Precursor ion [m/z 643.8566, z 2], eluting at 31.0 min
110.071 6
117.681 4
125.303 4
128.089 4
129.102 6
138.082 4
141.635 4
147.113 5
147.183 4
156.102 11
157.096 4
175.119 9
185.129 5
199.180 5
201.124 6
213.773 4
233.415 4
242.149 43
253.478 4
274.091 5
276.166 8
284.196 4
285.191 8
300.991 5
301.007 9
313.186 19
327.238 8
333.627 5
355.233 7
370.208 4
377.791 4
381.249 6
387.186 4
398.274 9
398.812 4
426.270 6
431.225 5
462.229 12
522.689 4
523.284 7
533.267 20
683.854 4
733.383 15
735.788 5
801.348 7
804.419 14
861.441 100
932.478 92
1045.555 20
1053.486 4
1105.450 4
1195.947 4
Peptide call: AGIIAGAK(+72.02)AGETR
Certainty: probable, 90%
Chemical formula: C54H95N17O19; Mass error: -0.3 ppm; Intensity explained: 71%; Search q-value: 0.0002; Protein match: Translation elongation factor 2 (LOC113213389, A0A6J1T4J1); Residues: 43-55; Observed mass: 1285.699 Da; Order not fixed by the main ion series: A1-I3, G10-E11
Matched peaks: 861.441: y8, 932.478: y9, 242.149: b3, 533.267: y5, 1045.555: y10, 313.186: int IAGA, 733.383: y6, 804.419: y7, 462.229: y4, 175.119: y1, 398.274: a5, 327.238: a4, 276.166: y2, 523.284: y10^2+, 355.233: b4, 426.270: b5, 185.129: int IA, 431.225: y8^2+, 284.196: int GII

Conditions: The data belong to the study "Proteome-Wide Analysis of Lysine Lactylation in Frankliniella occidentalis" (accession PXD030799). Species sampled: Frankliniella sp. BIOUG14947-G11. Digestion protease: trypsin. Run on Q Exactive HF, fragmented with HCD.